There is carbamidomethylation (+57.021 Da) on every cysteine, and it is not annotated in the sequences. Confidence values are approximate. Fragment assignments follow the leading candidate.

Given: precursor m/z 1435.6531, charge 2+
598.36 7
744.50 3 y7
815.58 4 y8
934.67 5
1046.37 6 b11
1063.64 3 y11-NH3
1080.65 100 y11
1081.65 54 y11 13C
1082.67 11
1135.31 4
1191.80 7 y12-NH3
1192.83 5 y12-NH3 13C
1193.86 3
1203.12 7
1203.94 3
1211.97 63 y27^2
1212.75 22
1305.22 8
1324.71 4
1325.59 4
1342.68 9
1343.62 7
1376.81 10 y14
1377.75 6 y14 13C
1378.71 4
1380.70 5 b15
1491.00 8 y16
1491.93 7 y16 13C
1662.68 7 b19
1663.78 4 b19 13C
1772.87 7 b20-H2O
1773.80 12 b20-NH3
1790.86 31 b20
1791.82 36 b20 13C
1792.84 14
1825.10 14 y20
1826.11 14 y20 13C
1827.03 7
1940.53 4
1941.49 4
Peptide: DFGEPGPSSGN(deam)GGGYGGPAQPPAAAQAAQQK
Confidence in the match: moderate, 80%

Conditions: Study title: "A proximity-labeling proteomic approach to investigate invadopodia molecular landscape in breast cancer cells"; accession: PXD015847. Sample: Homo sapiens. Conditions of this sample: strain: MDA-MB-231; material: cells; extract: avidin pulldown of biotinylated proteins. Enzyme: trypsin. Spectra from LTQ Orbitrap Velos. Fragment m/z values are accurate only to about 0.5.